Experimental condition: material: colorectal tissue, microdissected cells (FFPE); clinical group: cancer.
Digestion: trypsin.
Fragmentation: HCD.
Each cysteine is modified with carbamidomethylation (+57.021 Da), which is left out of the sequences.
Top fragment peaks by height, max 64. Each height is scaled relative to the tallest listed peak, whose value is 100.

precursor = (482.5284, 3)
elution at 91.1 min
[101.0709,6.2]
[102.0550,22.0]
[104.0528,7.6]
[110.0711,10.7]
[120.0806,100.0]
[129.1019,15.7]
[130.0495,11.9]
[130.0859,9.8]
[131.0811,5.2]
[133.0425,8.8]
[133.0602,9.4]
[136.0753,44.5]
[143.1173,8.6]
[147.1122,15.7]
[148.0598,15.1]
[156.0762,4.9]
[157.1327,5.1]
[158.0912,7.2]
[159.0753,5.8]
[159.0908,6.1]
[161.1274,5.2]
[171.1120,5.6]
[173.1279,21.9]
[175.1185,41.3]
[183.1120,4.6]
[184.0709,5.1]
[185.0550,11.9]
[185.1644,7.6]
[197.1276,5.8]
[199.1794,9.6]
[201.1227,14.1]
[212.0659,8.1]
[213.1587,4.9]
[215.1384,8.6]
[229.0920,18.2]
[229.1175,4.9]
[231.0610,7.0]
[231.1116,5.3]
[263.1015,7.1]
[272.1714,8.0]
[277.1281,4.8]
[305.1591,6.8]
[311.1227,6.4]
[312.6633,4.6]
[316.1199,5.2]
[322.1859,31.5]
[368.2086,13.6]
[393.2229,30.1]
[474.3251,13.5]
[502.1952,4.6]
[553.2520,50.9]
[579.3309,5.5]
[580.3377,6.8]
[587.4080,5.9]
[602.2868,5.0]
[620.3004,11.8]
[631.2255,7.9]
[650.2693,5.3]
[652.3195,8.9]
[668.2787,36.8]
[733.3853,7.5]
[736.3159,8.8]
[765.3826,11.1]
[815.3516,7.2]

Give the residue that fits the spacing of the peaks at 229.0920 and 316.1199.
The gap amounts to 87.0279; the matching residue is serine (S) at residue mass 87.0320.

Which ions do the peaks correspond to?
y1+ at 175.1185, y2+ at 322.1859, y3+ at 393.2229, y4+ at 553.2520, y4++ at 277.1281, y5+ at 668.2787, y6+ at 815.3516, b2+ at 229.0920, b3+ at 316.1199, b6+ at 631.2255, y1-NH3+ at 158.0912, y2-NH3+ at 305.1591, y5-H2O+ at 650.2693, b2-NH3+ at 212.0659, int FD at 263.1015, immonium E at 102.0550, immonium F at 120.0806, immonium C(cam) at 133.0425

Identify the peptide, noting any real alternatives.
{"NNSGEEFDCAFR": 0.99}

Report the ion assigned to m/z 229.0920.
The ion b2+ accounts for m/z 229.0920: the first 2 residues (NN), charge 1+.

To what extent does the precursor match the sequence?
Using the theoretical m/z of 482.5299, one obtains an error of -3.0 ppm.